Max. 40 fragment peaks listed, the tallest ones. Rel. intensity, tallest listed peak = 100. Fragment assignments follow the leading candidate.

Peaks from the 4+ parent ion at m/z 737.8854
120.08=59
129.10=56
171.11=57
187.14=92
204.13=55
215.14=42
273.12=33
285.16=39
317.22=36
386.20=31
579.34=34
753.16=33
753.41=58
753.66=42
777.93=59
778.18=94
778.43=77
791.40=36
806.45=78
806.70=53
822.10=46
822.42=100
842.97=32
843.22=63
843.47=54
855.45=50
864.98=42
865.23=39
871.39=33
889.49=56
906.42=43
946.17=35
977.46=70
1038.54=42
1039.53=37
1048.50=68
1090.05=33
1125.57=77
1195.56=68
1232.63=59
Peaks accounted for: y2 +GK 204.13 | y3 +L 317.22 | y7 791.40 | y8 +D 906.42 | y9 +A 977.46 | y10 +A 1048.50 | y11 +F 1195.56 | y19^2 1038.54 | y20^2 +C 1090.05 | y21^2 +A 1125.57 | y23^2 +TI 1232.63 | b2 +LG 171.11 | b3 +N 285.16 | b4 +T 386.20 | y1-H2O 129.10 | b8-NH3 753.41 | b9-H2O 855.45 | TI-CO internal 187.14 | TI internal 215.14 | GNT internal 273.12 | imm(F) 120.08
Shortlist:
1. LGNTVTIACPDKELGKLFAADMEDVLGK - very high
Error: +3.1 ppm
Bonds covered: 14 of 27
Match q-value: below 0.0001
Protein match: Beta-hexosaminidase Amuc_2136 (Amuc_2136, B2UPR7)
Location: 129-156
Protein's organism: Akkermansia muciniphila
Observed mass: 2947.512 Da
Order not shown by the fragments: L1-G2, T6-I7, P10-L17, M22-V25, G27-K28

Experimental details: Material from Akkermansia muciniphila ATCC BAA-835 was analysed. Experimental condition: strain: MucT (ATCC BAA-835); material: cells; medium: basal medium; treatment: vehicle control; time: 21 h. Cleavage enzyme: trypsin. Data were collected with HCD fragmentation on Orbitrap Exploris 480.